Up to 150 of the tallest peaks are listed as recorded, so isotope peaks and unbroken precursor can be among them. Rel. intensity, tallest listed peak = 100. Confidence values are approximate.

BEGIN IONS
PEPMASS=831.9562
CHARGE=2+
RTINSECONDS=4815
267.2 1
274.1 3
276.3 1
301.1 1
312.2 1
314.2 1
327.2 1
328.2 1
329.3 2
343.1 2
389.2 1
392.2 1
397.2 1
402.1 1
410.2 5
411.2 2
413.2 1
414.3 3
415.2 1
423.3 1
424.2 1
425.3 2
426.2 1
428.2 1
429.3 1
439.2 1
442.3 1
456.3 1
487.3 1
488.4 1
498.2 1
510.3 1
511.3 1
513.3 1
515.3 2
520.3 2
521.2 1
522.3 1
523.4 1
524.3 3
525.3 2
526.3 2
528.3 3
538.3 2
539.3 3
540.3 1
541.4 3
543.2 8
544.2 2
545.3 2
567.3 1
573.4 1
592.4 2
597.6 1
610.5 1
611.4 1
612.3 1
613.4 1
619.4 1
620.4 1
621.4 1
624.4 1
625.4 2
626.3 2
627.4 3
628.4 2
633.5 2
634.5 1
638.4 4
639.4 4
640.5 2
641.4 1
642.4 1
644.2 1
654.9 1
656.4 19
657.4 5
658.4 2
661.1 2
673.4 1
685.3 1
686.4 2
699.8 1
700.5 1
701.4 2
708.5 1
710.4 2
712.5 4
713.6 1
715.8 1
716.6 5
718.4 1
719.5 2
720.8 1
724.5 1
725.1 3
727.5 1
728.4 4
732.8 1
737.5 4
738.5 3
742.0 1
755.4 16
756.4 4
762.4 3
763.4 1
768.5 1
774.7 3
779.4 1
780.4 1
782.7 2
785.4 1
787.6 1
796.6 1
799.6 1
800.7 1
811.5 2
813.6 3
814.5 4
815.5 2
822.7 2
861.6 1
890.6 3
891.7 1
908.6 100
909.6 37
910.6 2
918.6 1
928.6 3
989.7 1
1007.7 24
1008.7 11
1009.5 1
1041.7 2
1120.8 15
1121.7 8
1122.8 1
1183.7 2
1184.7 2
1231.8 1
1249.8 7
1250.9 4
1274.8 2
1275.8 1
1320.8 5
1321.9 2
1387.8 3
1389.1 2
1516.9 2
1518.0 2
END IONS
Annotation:
b3 343.1
b4 414.3
b4 iso1 415.2
b5 543.2
b5 iso1 544.2
y5 625.4
b6-H2O 638.4
b6 656.4
b6 iso1 657.4
y12²⁺ 661.1
y6 712.5
y6 iso1 713.6
y13²⁺ 725.1
b7-H2O 737.5
b7 755.4
b7 iso1 756.4
y14²⁺ 774.7
y8-H2O 890.6
y8-H2O iso1 891.7
y8 908.6
y8 iso1 909.6
y9 1007.7
y9 iso1 1008.7
y10 1120.8
y10 iso1 1121.7
y11 1249.8
y11 iso1 1250.9
y12 1320.8
y12 iso1 1321.9
b13 1387.8
b14 1516.9
Interpretation: DVQAELVPVSHVIEK
Conf.: 99%
Not ruled out: none
Mods: none; Molecular formula: C74H123N19O24; Error: -0.6 ppm; Matched intensity: 63%; Measured neutral mass: 1661.898 Da; Residues whose order the peaks leave open: P8-V9, H11-I13

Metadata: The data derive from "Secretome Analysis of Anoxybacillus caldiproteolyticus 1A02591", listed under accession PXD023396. organism=Thermaerobacillus caldiproteolyticus. Recorded for this sample: strain: 1A02591; material: culture supernatant (secretome); medium: casein medium (0.3% casein, 0.2% yeast extract, artificial seawater, pH 7.5); time: 12 h growth at 55°C; extract: TCA/acetone precipitated proteins, trypsin digest; genome: JAEILW000000000. Protease used: trypsin. The instrument in this experiment was LTQ Orbitrap Elite; ions were fragmented by CID. MS2 resolution: low (0.5 m/z tolerance).